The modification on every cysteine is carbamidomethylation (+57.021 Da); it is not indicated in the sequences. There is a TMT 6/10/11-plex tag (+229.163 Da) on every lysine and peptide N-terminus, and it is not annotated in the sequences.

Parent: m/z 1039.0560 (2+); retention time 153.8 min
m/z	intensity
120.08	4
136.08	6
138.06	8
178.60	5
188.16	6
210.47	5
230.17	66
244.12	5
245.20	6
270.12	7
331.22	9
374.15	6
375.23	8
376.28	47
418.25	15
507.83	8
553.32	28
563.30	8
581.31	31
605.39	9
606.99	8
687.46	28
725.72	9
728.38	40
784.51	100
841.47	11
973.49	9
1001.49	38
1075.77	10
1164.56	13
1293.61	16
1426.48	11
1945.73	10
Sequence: TSYFLCYEPPTIK [99%]
Molecular formula: C92[13C]8H151N17[15N]2O26S
Calculated monoisotopic mass: 2076.1007 Da
Error: -1.6 ppm
Share of listed intensity explained: 78%
From protein: Glucose 1,6-bisphosphate synthase (PGM2L1, Q6PCE3)
Organism: Homo sapiens
Residues whose order the peaks leave open: P10-I12
Peak identities: 120.08: immonium F, 136.08: immonium Y, 230.17: whole tag, 331.22: b1, 376.28: y1, 418.25: b2, 553.32: a3, 563.30: b3-H2O, 581.31: b3, 687.46: y4, 728.38: b4, 784.51: y5, 841.47: b5, 1001.49: b6, 1164.56: b7, 1293.61: b8

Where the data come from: Species sampled: Homo sapiens. Proteins were cut into peptides with trypsin. MS2 spectra: HCD, acquired on Q Exactive.